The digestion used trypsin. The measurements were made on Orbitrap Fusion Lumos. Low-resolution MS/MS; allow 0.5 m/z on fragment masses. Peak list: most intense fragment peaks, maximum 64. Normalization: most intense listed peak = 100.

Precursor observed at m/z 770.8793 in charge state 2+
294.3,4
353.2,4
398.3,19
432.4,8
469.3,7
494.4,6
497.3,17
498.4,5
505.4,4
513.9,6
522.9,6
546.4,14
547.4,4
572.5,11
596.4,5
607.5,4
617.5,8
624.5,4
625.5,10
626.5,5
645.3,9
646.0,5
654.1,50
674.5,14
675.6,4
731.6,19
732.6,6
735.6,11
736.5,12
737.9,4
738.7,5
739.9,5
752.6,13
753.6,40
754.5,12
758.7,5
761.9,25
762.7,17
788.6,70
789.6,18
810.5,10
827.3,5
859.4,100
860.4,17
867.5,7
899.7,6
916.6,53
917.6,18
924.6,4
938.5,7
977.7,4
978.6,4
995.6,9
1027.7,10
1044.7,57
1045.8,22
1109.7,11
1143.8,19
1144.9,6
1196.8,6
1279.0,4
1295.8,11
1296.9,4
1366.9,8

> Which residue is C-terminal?
Arginine (R)

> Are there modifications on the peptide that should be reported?
No modifications to list.

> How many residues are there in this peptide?
Length: 15 residues.

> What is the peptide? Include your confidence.
SFYVQQGGGANSVAR
Chance of being right: 99%
Close rivals: none

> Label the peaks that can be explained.
788.6 y9
1044.7 y11
916.6 y10
654.1 y13++
753.6 b6
761.9 prec-H2O++
1045.8 y11 iso1
731.6 y8
1143.8 y12
398.3 b3
917.6 y10 iso1
789.6 y9 iso1
497.3 b4
546.4 y5
674.5 y7
754.5 b6 iso1
736.5 b6-NH3
1109.7 b11
572.5 y12++
735.6 b6-H2O
1295.8 b13
810.5 b7
1027.7 y11-NH3
625.5 b5
995.6 b10
617.5 y6
432.4 y4
1366.9 b14
867.5 b8
522.9 y11++
899.7 y10-NH3
513.9 y11-H2O++
1196.8 b12
732.6 y8 iso1
1144.9 y12 iso1
498.4 b4 iso1
626.5 b5 iso1
675.6 y7 iso1
978.6 b10-NH3
924.6 b9
1296.9 b13 iso1
547.4 y5 iso1
977.7 b10-H2O
607.5 b5-H2O

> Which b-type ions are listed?
b3, b4, b5, b6, b7, b8, b9, b10, b11, b12, b13 and b14.

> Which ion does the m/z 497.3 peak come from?
The peak at m/z 497.3 is b4: the first 4 residues (SFYV), charge 1+.